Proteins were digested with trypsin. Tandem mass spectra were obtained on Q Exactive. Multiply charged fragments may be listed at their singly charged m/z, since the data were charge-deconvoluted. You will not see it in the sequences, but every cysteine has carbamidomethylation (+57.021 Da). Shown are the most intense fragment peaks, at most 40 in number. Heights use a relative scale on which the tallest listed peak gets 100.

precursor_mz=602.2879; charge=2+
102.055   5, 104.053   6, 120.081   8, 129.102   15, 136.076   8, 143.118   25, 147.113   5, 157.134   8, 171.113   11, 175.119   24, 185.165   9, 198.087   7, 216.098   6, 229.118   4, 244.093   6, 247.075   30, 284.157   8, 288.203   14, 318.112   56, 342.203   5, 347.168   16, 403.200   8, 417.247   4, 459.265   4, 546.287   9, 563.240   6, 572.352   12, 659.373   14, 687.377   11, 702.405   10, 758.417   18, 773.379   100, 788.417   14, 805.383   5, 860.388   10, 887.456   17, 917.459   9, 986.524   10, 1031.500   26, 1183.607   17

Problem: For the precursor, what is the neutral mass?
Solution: Computed: 1202.561 Da. Method: (m/z − 1.00728) × 2.

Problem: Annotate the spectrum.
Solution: {"175.12": "y1", "347.17": "y3", "563.24": "y5", "773.38": "y7", "247.08": "b2", "318.11": "b3", "104.05": "imm M"}

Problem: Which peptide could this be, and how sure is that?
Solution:
1. MDAIPITDGDR, very strong, 99%

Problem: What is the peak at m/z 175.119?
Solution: m/z 175.119 is identified as y1, representing the last residue (R), charge 1+.